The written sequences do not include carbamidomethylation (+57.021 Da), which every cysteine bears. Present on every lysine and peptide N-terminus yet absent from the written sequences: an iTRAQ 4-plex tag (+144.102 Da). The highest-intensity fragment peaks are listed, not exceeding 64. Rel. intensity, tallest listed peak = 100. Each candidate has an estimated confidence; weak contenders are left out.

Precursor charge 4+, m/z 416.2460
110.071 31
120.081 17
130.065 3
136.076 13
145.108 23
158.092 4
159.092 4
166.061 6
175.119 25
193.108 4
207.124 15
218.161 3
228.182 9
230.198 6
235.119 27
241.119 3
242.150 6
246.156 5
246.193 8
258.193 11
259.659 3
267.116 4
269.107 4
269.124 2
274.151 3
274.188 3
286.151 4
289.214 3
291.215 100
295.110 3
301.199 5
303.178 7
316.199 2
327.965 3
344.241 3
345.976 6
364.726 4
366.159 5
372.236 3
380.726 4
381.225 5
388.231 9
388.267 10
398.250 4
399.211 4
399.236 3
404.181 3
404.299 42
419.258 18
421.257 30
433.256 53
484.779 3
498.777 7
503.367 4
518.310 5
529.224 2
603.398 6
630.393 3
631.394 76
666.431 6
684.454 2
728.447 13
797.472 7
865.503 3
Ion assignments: 291.215 y1 +K; 404.299 y2 +I; 503.367 y3 +V; 666.431 y4 +Y; 797.472 y5 +M; 399.236 y5++; 258.193 b1 +I; 421.257 b2 +Y; 518.310 b3 +P; 631.394 b4 +L; 728.447 b5 +P; 865.503 b6 +H; 433.256 b6++; 498.777 b7++ +M; 274.188 y1-NH3; 230.198 a1; 603.398 a4; 207.124 int PH-CO; 235.119 int PH; 267.116 int MY-CO; 269.107 int HM; 295.110 int MY; 366.159 int PHM; 529.224 int PHMY; 110.071 imm H; 136.076 imm Y; 145.108 cleaved tag
Best candidate: IYPLPHMYVIK
Match confidence: very high
Close rivals: -
Modifications: only the fixed ones | Elemental formula: C76[13C]6H128N16[15N]2O16S | Matched intensity: 71% | Taxon: Mus musculus | Neutral mass: 1660.955 Da

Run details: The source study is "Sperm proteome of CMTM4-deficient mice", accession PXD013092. Taxonomy: Mus musculus. The sample: material: sperm; itraq mix: Cmtm4 knockout and wild type. The peptides come from proteins digested with trypsin. Instrument | Q Exactive.